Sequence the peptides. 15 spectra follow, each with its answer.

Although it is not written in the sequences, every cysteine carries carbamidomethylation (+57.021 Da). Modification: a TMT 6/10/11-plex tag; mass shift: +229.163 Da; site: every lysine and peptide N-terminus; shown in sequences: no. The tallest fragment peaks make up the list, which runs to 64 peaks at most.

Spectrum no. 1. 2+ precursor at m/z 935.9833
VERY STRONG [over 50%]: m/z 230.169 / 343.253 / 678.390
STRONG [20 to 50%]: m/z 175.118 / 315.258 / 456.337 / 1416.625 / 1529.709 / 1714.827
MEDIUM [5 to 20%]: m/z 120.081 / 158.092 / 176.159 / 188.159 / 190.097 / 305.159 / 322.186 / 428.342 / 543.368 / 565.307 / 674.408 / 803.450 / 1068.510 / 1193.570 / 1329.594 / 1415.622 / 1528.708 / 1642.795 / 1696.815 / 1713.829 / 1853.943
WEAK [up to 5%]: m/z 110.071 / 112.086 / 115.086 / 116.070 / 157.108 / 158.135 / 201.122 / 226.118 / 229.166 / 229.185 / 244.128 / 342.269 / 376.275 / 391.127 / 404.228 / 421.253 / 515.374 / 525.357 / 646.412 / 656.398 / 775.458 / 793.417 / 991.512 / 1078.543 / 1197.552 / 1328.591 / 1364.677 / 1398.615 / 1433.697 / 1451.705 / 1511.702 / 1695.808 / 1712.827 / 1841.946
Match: IISMEMGSDIGSVFR
Confidence: confident, 99%
Ions assigned: 112.086 [imm. R-NH3] | 120.081 [imm. F] | 157.108 [y1-H2O+] | 158.092 [y1-NH3+] | 175.118 [y1+] | 201.122 [int IS] | 226.118 [int GSV-H2O] | 230.169 [intact tag] | 244.128 [int GSV] | 305.159 [y2-NH3+] | 315.258 [a1+] | 322.186 [y2+] | 343.253 [b1+] | 391.127 [int MGSD] | 404.228 [y3-NH3+] | 421.253 [y3+] | 428.342 [a2+] | 456.337 [b2+] | 515.374 [a3+] | 525.357 [b3-H2O+] | 543.368 [b3+] | 565.307 [y5+] | 646.412 [a4+] | 656.398 [b4-H2O+] | 674.408 [b4+] | 678.390 [y6+] | 775.458 [a5+] | 793.417 [y7+] | 803.450 [b5+] | 991.512 [b7+] | 1068.510 [y10+] | 1078.543 [b8+] | 1193.570 [b9+] | 1197.552 [y11+] | 1328.591 [y12+] | 1415.622 [y13+] | 1528.708 [y14+]

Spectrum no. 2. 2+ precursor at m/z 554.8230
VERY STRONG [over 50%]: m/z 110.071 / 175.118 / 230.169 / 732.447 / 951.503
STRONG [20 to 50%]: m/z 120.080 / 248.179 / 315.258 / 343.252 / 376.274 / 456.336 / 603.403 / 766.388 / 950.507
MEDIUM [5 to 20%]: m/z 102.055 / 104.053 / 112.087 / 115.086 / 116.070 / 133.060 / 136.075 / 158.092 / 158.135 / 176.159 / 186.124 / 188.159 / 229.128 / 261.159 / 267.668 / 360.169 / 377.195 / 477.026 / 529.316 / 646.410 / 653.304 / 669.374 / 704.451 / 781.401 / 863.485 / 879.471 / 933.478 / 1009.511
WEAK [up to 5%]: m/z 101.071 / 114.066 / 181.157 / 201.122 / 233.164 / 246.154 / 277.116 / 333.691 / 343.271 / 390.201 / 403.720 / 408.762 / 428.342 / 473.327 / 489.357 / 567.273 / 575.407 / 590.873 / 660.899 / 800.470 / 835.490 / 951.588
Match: ILFEMAR
Confidence: confident, 99%
Ions assigned: 102.055 [imm. E] | 104.053 [imm. M] | 112.087 [imm. R-NH3] | 120.080 [imm. F] | 158.092 [y1-NH3+] | 175.118 [y1+] | 229.128 [y2-NH3+] | 230.169 [intact tag] | 233.164 [int LF-CO] | 246.154 [y2+] | 261.159 [int LF] | 277.116 [int FE] | 315.258 [a1+] | 343.252 [b1+] | 360.169 [y3-NH3+] | 377.195 [y3+] | 390.201 [int LFE] | 428.342 [a2+] | 456.336 [b2+] | 575.407 [a3+] | 603.403 [b3+] | 653.304 [y5+] | 704.451 [a4+] | 732.447 [b4+] | 766.388 [y6+] | 835.490 [a5+] | 863.485 [b5+]

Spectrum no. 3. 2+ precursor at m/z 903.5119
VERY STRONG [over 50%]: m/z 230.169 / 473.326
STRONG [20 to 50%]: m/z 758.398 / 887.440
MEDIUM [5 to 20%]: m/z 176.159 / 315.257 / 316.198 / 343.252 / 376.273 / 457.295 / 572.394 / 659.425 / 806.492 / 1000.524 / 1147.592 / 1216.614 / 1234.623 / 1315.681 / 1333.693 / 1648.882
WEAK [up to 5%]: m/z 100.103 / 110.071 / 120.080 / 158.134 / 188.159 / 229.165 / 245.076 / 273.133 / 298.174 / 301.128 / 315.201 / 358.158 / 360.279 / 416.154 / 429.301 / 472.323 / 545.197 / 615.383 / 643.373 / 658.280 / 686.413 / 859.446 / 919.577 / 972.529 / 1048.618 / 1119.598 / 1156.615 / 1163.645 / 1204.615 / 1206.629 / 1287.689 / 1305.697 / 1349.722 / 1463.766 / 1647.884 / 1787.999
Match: INWDELFSVPK
Confidence: confident, 99%
Ions assigned: 120.080 [imm. F] | 230.169 [intact tag] | 245.076 [int DE] | 273.133 [int NW-CO] | 301.128 [int NW] | 315.257 [a1+] | 343.252 [b1+] | 358.158 [int DEL] | 376.273 [y1+] | 416.154 [int NWD] | 429.301 [a2+] | 457.295 [b2+] | 473.326 [y2+] | 545.197 [int NWDE] | 572.394 [y3+] | 615.383 [a3+] | 643.373 [b3+] | 659.425 [y4+] | 758.398 [b4+] | 806.492 [y5+] | 859.446 [a5+] | 887.440 [b5+] | 919.577 [y6+] | 972.529 [a6+] | 1000.524 [b6+] | 1048.618 [y7+] | 1119.598 [a7+] | 1147.592 [b7+] | 1163.645 [y8+] | 1206.629 [a8+] | 1216.614 [b8-H2O+] | 1234.623 [b8+] | 1305.697 [a9+] | 1315.681 [b9-H2O+] | 1333.693 [b9+] | 1349.722 [y9+] | 1463.766 [y10+]

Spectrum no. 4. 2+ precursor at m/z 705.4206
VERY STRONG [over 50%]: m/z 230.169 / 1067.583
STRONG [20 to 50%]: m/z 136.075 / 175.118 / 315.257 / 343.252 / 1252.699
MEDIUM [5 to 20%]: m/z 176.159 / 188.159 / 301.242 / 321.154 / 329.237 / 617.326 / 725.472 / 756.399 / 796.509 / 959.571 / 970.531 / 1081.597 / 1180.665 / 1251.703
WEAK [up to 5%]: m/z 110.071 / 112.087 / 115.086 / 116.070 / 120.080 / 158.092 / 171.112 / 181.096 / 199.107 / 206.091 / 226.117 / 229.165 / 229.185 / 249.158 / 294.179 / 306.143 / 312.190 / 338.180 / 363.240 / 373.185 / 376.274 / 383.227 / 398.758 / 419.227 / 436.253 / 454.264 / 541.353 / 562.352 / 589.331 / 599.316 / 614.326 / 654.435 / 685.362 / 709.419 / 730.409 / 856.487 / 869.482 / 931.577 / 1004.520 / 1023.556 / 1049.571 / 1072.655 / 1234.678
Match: LPTLAAYIYR
Confidence: confident, 99%
Ions assigned: 112.087 [imm. R-NH3] | 136.075 [imm. Y] | 158.092 [y1-NH3+] | 171.112 [int PT-CO] | 175.118 [y1+] | 181.096 [int PT-H2O] | 199.107 [int PT] | 230.169 [intact tag] | 294.179 [int PTL-H2O] | 306.143 [int AAY] | 312.190 [int PTL] | 315.257 [a1+] | 321.154 [y2-NH3+] | 338.180 [y2+] | 343.252 [b1+] | 383.227 [int PTLA] | 419.227 [int LAAY] | 454.264 [int PTLAA] | 541.353 [b3+] | 614.326 [y4+] | 617.326 [int PTLAAY] | 654.435 [b4+] | 685.362 [y5+] | 725.472 [b5+] | 756.399 [y6+] | 796.509 [b6+] | 869.482 [y7+] | 931.577 [a7+] | 959.571 [b7+] | 970.531 [y8+] | 1049.571 [y9-H2O+] | 1067.583 [y9+] | 1072.655 [b8+]

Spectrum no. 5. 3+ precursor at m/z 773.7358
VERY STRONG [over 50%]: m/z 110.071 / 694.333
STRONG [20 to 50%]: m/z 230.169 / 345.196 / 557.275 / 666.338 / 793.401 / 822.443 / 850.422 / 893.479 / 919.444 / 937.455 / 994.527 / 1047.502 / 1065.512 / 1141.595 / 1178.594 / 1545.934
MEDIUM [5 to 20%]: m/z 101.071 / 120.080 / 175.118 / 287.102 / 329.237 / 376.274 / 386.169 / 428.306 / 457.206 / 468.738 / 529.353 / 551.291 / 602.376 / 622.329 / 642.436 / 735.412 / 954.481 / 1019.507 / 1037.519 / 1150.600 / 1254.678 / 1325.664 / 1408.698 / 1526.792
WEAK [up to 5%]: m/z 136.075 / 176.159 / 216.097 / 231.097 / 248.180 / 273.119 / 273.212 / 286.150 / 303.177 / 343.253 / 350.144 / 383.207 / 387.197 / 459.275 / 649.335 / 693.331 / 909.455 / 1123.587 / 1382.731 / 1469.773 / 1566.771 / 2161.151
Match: DPDHVGSQLFTASIAFTGAR
Confidence: confident, 99%
Ions assigned: 101.071 [imm. Q] | 110.071 [imm. H] | 120.080 [imm. F] | 175.118 [y1+] | 216.097 [int SQ] | 230.169 [intact tag] | 273.119 [int GSQ] | 286.150 [y3-NH3+] | 303.177 [y3+] | 345.196 [b1+] | 350.144 [int PDH] | 387.197 [y4-NH3+] | 551.291 [y5+] | 557.275 [b3+] | 622.329 [y6+] | 666.338 [a4+] | 694.333 [b4+] | 735.412 [y7+] | 793.401 [b5+] | 822.443 [y8+] | 850.422 [b6+] | 893.479 [y9+] | 909.455 [a7+] | 919.444 [b7-H2O+] | 937.455 [b7+] | 994.527 [y10+] | 1037.519 [b18++] | 1047.502 [b8-H2O+] | 1065.512 [b8+] | 1123.587 [y11-H2O+] | 1141.595 [y11+] | 1150.600 [a9+] | 1178.594 [b9+] | 1254.678 [y12+] | 1325.664 [b10+] | 1382.731 [y13+] | 1408.698 [b11-H2O+] | 1469.773 [y14+] | 1526.792 [y15+] | 1566.771 [b13-H2O+]

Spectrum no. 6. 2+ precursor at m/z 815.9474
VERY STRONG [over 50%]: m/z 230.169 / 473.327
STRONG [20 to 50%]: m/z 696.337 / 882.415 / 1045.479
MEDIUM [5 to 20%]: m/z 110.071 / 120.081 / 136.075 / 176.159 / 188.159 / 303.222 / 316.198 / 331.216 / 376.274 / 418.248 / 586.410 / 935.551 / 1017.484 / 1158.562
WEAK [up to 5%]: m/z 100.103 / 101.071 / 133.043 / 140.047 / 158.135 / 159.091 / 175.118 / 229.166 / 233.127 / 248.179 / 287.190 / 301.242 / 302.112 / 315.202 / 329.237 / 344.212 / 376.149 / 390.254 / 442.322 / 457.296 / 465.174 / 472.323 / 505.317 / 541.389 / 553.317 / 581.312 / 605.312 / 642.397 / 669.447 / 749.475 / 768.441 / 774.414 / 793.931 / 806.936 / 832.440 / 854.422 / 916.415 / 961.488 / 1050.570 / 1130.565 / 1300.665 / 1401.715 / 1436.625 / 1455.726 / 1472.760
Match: TSYDWYIPK
Confidence: confident, 99%
Ions assigned: 136.075 [imm. Y] | 159.091 [imm. W] | 230.169 [intact tag] | 302.112 [int DW] | 303.222 [a1+] | 331.216 [b1+] | 376.274 [y1+] | 390.254 [a2+] | 418.248 [b2+] | 465.174 [int YDW] | 473.327 [y2+] | 553.317 [a3+] | 581.312 [b3+] | 586.410 [y3+] | 696.337 [b4+] | 749.475 [y4+] | 806.936 [p-H2O++] | 854.422 [a5+] | 882.415 [b5+] | 935.551 [y5+] | 1017.484 [a6+] | 1045.479 [b6+] | 1050.570 [y6+] | 1130.565 [a7+] | 1158.562 [b7+] | 1300.665 [y8+]

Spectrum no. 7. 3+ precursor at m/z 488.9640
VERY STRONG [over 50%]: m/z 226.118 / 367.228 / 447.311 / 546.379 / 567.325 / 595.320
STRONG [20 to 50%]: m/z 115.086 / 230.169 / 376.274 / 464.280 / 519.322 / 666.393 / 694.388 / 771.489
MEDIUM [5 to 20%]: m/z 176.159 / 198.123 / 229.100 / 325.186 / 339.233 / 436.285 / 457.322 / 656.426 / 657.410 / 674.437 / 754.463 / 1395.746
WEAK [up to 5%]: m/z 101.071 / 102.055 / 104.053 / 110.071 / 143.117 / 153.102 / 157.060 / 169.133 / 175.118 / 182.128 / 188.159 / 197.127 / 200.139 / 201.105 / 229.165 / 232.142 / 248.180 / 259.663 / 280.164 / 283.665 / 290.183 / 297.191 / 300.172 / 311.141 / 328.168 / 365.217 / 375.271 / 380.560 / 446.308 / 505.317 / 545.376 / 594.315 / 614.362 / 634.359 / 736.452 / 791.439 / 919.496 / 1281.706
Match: HPMVPQVAK
Confidence: confident, 99%
Ions assigned: 101.071 [imm. Q] | 104.053 [imm. M] | 110.071 [imm. H] | 169.133 [int VP-CO] | 197.127 [int VP] | 198.123 [int PQ-CO] | 201.105 [int PM-CO] | 226.118 [int PQ] | 229.100 [int PM] | 230.169 [intact tag] | 325.186 [int VPQ] | 328.168 [int PMV] | 339.233 [a1+] | 367.228 [b1+] | 376.274 [y1+] | 436.285 [a2+] | 447.311 [y2+] | 464.280 [b2+] | 546.379 [y3+] | 567.325 [a3+] | 595.320 [b3+] | 656.426 [y4-H2O+] | 657.410 [y4-NH3+] | 666.393 [a4+] | 674.437 [y4+] | 694.388 [b4+] | 754.463 [y5-NH3+] | 771.489 [y5+] | 791.439 [b5+] | 919.496 [b6+]

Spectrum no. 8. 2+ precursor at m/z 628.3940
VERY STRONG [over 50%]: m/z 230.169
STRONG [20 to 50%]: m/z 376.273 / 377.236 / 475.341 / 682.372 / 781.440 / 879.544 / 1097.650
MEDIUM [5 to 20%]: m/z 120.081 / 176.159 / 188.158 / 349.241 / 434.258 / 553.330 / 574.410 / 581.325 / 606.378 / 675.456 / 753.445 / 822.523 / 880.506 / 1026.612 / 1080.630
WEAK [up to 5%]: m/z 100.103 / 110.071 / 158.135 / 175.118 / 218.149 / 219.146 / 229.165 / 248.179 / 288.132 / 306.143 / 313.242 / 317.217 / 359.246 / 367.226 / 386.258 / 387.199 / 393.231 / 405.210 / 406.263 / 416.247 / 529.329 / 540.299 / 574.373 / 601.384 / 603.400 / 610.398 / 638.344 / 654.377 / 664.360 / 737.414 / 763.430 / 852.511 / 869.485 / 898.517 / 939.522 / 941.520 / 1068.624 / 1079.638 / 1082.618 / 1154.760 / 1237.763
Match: FGFTVVK
Confidence: confident, 99%
Ions assigned: 120.081 [imm. F] | 230.169 [intact tag] | 288.132 [int GFT-H2O] | 306.143 [int GFT] | 349.241 [a1+] | 359.246 [y1-NH3+] | 376.273 [y1+] | 377.236 [b1+] | 405.210 [int GFTV] | 406.263 [a2+] | 416.247 [b2-H2O+] | 434.258 [b2+] | 475.341 [y2+] | 553.330 [a3+] | 574.410 [y3+] | 581.325 [b3+] | 654.377 [a4+] | 664.360 [b4-H2O+] | 675.456 [y4+] | 682.372 [b4+] | 753.445 [a5+] | 763.430 [b5-H2O+] | 781.440 [b5+] | 822.523 [y5+] | 852.511 [a6+] | 879.544 [y6+] | 880.506 [b6+]

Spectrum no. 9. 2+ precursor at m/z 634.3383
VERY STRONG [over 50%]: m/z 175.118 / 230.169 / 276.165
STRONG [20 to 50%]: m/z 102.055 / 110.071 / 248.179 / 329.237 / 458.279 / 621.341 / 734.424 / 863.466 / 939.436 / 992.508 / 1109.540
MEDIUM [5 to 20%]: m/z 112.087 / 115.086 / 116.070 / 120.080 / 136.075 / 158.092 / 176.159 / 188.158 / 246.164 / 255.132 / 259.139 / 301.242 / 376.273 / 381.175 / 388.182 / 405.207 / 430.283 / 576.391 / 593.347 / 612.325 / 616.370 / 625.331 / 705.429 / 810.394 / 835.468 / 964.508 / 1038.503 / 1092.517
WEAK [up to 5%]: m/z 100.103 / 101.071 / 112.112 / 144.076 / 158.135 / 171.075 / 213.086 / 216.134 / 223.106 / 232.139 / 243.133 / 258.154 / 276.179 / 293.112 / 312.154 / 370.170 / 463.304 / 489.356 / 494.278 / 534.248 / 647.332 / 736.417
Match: VEYLEETR
Confidence: confident, 99%
Ions assigned: 102.055 [imm. E] | 112.087 [imm. R-NH3] | 136.075 [imm. Y] | 158.092 [y1-NH3+] | 175.118 [y1+] | 230.169 [intact tag] | 243.133 [int LE] | 258.154 [y2-H2O+] | 259.139 [y2-NH3+] | 276.165 [y2+] | 293.112 [int EY] | 301.242 [a1+] | 329.237 [b1+] | 388.182 [y3-NH3+] | 405.207 [y3+] | 430.283 [a2+] | 458.279 [b2+] | 534.248 [y4+] | 593.347 [a3+] | 621.341 [b3+] | 625.331 [p-H2O++] | 647.332 [y5+] | 734.424 [b4+] | 810.394 [y6+] | 835.468 [a5+] | 863.466 [b5+] | 939.436 [y7+] | 964.508 [a6+] | 992.508 [b6+]

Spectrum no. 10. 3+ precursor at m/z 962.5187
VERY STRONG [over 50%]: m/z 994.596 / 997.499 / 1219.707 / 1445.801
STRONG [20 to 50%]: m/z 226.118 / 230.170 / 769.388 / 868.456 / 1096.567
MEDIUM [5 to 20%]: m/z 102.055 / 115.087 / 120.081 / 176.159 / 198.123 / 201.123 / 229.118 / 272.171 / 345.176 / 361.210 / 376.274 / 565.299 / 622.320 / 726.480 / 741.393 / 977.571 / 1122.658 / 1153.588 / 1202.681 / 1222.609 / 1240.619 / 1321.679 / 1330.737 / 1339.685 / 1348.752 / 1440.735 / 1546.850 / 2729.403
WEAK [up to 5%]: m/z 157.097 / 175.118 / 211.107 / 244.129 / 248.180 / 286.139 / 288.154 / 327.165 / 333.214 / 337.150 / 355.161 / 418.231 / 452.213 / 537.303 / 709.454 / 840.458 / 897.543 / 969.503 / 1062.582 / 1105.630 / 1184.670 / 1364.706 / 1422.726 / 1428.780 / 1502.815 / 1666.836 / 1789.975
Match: MGFGFVEVGSVTPEPQPGNPKPR
Confidence: confident, 99%
Ions assigned: 102.055 [imm. E] | 120.081 [imm. F] | 157.097 [int VG] | 175.118 [y1+] | 198.123 [int PQ-CO] | 201.123 [int VT] | 211.107 [int VE-H2O] | 226.118 [int PQ] | 229.118 [int VE] | 230.170 [intact tag] | 244.129 [int VGS] | 272.171 [y2+] | 286.139 [int EVG] | 288.154 [int SVT] | 333.214 [a1+] | 337.150 [int EPQ-H2O] | 345.176 [int GSVT] | 355.161 [int EPQ] | 361.210 [b1+] | 418.231 [b2+] | 452.213 [int PEPQ] | 537.303 [a3+] | 565.299 [b3+] | 622.320 [b4+] | 709.454 [y4-NH3+] | 726.480 [y4+] | 741.393 [a5+] | 769.388 [b5+] | 840.458 [a6+] | 868.456 [b6+] | 897.543 [y6+] | 969.503 [a7+] | 977.571 [y7-NH3+] | 994.596 [y7+] | 997.499 [b7+] | 1096.567 [b8+] | 1105.630 [y8-NH3+] | 1122.658 [y8+] | 1153.588 [b9+] | 1202.681 [y9-NH3+] | 1219.707 [y9+] | 1222.609 [b10-H2O+] | 1240.619 [b10+] | 1321.679 [b11-H2O+] | 1330.737 [y10-H2O+] | 1339.685 [b11+] | 1348.752 [y10+] | 1422.726 [b12-H2O+] | 1428.780 [y11-NH3+] | 1440.735 [b12+] | 1445.801 [y11+] | 1546.850 [y12+] | 1666.836 [b14+] | 1789.975 [y15+]

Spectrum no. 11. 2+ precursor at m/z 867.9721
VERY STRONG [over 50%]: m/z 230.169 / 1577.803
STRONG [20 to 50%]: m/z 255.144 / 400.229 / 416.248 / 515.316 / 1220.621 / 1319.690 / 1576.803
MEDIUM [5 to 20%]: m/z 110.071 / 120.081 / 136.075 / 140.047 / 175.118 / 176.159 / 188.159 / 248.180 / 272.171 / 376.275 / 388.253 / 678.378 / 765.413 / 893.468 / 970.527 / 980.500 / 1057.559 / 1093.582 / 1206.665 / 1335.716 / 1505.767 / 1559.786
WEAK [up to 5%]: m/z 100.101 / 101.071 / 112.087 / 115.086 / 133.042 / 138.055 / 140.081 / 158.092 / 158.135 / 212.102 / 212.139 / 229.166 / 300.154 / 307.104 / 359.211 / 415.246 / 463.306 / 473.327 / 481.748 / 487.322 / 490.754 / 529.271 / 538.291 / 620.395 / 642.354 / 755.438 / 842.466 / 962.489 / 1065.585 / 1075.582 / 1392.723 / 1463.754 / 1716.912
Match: WVYSQSLIEGAPR
Confidence: confident, 99%
Ions assigned: 101.071 [imm. Q] | 112.087 [imm. R-NH3] | 136.075 [imm. Y] | 158.092 [y1-NH3+] | 175.118 [y1+] | 230.169 [intact tag] | 255.144 [y2-NH3+] | 272.171 [y2+] | 300.154 [int IEG] | 388.253 [a1+] | 400.229 [y4+] | 416.248 [b1+] | 487.322 [a2+] | 515.316 [b2+] | 529.271 [y5+] | 642.354 [y6+] | 678.378 [b3+] | 755.438 [y7+] | 765.413 [b4+] | 842.466 [y8+] | 893.468 [b5+] | 962.489 [b6-H2O+] | 970.527 [y9+] | 980.500 [b6+] | 1057.559 [y10+] | 1065.585 [a7+] | 1075.582 [b7-H2O+] | 1093.582 [b7+] | 1206.665 [b8+] | 1220.621 [y11+] | 1319.690 [y12+] | 1335.716 [b9+] | 1392.723 [b10+] | 1463.754 [b11+]

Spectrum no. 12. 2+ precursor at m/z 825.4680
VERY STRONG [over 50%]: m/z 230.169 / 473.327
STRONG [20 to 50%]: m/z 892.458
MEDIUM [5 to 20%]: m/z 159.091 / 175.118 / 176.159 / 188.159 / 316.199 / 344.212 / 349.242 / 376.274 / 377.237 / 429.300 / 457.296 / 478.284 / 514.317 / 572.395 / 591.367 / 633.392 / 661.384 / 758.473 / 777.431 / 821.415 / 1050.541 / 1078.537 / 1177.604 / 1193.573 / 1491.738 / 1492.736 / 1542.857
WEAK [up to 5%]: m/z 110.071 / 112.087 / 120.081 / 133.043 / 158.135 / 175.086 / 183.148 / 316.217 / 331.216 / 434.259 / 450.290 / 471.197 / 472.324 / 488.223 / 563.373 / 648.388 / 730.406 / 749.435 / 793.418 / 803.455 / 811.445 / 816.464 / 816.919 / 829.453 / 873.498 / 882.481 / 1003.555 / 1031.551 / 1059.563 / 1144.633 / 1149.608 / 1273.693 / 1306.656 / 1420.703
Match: FTIGEDWVPK
Confidence: confident, 99%
Ions assigned: 120.081 [imm. F] | 159.091 [imm. W] | 230.169 [intact tag] | 349.242 [a1+] | 376.274 [y1+] | 377.237 [b1+] | 450.290 [a2+] | 473.327 [y2+] | 478.284 [b2+] | 563.373 [a3+] | 572.395 [y3+] | 591.367 [b3+] | 648.388 [b4+] | 749.435 [a5+] | 758.473 [y4+] | 777.431 [b5+] | 816.464 [p-H2O++] | 873.498 [y5+] | 892.458 [b6+] | 1050.541 [a7+] | 1059.563 [y7+] | 1078.537 [b7+] | 1149.608 [a8+] | 1177.604 [b8+] | 1273.693 [y9+]

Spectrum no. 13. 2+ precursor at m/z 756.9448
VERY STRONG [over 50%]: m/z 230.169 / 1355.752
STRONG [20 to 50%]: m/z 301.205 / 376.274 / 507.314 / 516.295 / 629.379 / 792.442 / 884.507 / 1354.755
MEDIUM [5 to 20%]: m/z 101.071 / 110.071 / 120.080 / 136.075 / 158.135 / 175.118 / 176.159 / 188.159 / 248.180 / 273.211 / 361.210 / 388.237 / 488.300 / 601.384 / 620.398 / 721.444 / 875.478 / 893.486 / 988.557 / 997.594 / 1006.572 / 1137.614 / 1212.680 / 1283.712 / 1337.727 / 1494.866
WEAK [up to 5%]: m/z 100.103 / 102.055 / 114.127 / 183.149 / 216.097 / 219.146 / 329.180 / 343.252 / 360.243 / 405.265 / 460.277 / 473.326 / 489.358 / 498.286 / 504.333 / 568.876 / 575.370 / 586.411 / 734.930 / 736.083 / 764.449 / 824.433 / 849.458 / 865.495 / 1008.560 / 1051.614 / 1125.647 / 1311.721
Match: ASQIYTLMK
Confidence: confident, 99%
Ions assigned: 101.071 [imm. Q] | 136.075 [imm. Y] | 216.097 [int SQ] | 230.169 [intact tag] | 273.211 [a1+] | 301.205 [b1+] | 329.180 [int SQI] | 360.243 [a2+] | 376.274 [y1+] | 388.237 [b2+] | 488.300 [a3+] | 498.286 [b3-H2O+] | 507.314 [y2+] | 516.295 [b3+] | 601.384 [a4+] | 620.398 [y3+] | 629.379 [b4+] | 721.444 [y4+] | 764.449 [a5+] | 792.442 [b5+] | 865.495 [a6+] | 875.478 [b6-H2O+] | 884.507 [y5+] | 893.486 [b6+] | 988.557 [b7-H2O+] | 997.594 [y6+] | 1006.572 [b7+] | 1125.647 [y7+] | 1137.614 [b8+] | 1212.680 [y8+]

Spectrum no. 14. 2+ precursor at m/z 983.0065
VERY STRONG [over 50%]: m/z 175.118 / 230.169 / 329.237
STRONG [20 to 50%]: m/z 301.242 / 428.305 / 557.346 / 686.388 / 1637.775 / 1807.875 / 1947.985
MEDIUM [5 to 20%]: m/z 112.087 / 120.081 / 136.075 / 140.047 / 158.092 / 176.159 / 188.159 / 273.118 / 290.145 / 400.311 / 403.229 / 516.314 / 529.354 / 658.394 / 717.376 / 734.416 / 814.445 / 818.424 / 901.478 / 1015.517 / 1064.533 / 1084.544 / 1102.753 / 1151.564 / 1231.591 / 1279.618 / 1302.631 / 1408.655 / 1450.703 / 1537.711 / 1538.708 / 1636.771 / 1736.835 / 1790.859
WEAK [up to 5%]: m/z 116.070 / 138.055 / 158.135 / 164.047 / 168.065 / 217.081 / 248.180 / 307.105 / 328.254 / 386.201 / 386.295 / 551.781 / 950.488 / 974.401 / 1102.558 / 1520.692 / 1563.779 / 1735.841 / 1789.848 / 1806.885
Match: VVEEQSNSEAFLLDR
Confidence: confident, 99%
Ions assigned: 112.087 [imm. R-NH3] | 120.081 [imm. F] | 158.092 [y1-NH3+] | 175.118 [y1+] | 217.081 [int SE] | 230.169 [intact tag] | 273.118 [y2-NH3+] | 290.145 [y2+] | 301.242 [a1+] | 329.237 [b1+] | 386.201 [y3-NH3+] | 400.311 [a2+] | 403.229 [y3+] | 428.305 [b2+] | 516.314 [y4+] | 529.354 [a3+] | 557.346 [b3+] | 658.394 [a4+] | 686.388 [b4+] | 734.416 [y6+] | 814.445 [b5+] | 901.478 [b6+] | 950.488 [y8+] | 1015.517 [b7+] | 1064.533 [y9+] | 1084.544 [b8-H2O+] | 1102.558 [b8+] | 1151.564 [y10+] | 1231.591 [b9+] | 1279.618 [y11+] | 1302.631 [b10+] | 1408.655 [y12+] | 1537.711 [y13+] | 1636.771 [y14+]

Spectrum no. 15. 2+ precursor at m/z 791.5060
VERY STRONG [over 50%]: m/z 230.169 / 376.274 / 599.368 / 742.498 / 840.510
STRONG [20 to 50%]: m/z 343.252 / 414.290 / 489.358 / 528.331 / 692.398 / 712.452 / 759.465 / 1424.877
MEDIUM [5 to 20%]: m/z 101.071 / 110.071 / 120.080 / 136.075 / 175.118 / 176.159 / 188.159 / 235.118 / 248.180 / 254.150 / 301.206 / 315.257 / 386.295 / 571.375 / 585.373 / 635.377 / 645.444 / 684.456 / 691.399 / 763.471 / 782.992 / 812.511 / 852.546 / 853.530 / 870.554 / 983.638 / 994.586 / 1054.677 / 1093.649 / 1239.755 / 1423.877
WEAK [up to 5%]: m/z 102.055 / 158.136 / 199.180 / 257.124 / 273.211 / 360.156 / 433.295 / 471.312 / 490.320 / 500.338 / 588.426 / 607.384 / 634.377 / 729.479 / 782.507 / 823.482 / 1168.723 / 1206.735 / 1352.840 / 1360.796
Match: LANAIQPGVIK
Confidence: confident, 99%
Ions assigned: 101.071 [imm. Q] | 230.169 [intact tag] | 254.150 [int PGV] | 257.124 [int ANA] | 315.257 [a1+] | 343.252 [b1+] | 376.274 [y1+] | 386.295 [a2+] | 414.290 [b2+] | 489.358 [y2+] | 500.338 [a3+] | 528.331 [b3+] | 571.375 [a4+] | 588.426 [y3+] | 599.368 [b4+] | 645.444 [y4+] | 684.456 [a5+] | 712.452 [b5+] | 742.498 [y5+] | 782.992 [p-NH3++] | 812.511 [a6+] | 823.482 [b6-NH3+] | 840.510 [b6+] | 853.530 [y6-NH3+] | 870.554 [y6+] | 983.638 [y7+] | 994.586 [b8+] | 1054.677 [y8+] | 1093.649 [b9+] | 1168.723 [y9+] | 1206.735 [b10+] | 1239.755 [y10+]

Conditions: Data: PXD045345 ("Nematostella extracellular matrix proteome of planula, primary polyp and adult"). Biological source: Nematostella vectensis. The proteins had been digested by trypsin. Measurements were performed with Q Exactive as the instrument.